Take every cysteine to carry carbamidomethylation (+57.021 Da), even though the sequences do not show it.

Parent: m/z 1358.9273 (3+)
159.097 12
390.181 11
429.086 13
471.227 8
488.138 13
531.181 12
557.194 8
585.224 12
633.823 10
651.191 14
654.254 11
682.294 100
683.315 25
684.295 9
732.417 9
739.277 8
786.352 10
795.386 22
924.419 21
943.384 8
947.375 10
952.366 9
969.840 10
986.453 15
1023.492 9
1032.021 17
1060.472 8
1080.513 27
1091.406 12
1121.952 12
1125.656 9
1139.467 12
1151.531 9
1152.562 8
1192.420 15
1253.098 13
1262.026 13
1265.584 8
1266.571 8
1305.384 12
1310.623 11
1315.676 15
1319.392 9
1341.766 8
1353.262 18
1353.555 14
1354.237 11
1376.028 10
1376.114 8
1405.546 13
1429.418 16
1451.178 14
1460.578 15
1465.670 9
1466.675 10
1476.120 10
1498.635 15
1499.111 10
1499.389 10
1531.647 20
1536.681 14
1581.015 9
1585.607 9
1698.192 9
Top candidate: LICEDGTEHEFEAPDDCYILDSAENAGVELPYSCR 0.90
Modifications: only the fixed ones
Mass error: +8.8 ppm
Share of listed intensity explained: 34%
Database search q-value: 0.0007
Peak annotations:
y5	682.294
y9	1080.513
y6	795.386
y7	924.419
b13	1531.647
prec-NH3+++	1353.262
b12	1460.578
b21++	1262.026
b18++	1091.406
y13 isotope	1466.675
y8	1023.492
y10	1151.531
y13	1465.670
y11	1265.584

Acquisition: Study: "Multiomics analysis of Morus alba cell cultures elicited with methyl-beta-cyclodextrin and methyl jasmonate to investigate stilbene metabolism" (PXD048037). The sample comes from Morus alba. Conditions of this sample: material: suspension culture cells; extract: total protein, phenol extraction, tryptic digest. Digested with trypsin. Data were collected with CID fragmentation on 6550 iFunnel Q-TOF LC/MS.